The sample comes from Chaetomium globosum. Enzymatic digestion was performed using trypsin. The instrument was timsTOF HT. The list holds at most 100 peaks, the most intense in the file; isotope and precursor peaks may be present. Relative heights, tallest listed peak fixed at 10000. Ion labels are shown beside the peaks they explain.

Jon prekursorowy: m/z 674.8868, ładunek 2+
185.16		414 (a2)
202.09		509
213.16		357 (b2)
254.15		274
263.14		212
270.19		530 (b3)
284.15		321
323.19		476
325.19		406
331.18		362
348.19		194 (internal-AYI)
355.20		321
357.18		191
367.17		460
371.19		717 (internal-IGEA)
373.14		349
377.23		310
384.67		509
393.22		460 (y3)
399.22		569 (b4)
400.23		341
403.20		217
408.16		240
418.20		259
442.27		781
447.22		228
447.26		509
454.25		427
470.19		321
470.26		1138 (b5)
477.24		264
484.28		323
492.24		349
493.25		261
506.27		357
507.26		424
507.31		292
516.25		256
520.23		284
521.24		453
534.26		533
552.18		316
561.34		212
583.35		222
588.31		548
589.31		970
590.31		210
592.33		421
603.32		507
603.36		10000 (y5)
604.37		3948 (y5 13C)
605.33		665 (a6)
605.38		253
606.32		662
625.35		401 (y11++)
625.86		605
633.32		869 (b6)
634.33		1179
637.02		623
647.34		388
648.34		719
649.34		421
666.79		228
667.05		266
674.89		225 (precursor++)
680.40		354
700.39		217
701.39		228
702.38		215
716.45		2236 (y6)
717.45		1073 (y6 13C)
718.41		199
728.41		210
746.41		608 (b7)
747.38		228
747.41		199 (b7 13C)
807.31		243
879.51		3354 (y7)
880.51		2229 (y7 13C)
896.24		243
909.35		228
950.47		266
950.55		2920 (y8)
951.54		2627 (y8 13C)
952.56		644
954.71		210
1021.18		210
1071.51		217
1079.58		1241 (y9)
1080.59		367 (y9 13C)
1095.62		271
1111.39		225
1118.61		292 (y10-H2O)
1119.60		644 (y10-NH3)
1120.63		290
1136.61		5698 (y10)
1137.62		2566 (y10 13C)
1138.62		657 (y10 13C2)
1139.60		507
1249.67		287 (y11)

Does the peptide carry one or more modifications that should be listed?
Negative.

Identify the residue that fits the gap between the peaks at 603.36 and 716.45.
The residue mass of leucine or isoleucine (L/I) is 113.08, which matches the gap of 113.09.

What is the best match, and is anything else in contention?
1. VIGEAYIPIAFR [near certain, 99%]

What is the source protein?
Beta-xylanase (CHGG_10969, Q2GM35), residues 177 to 188.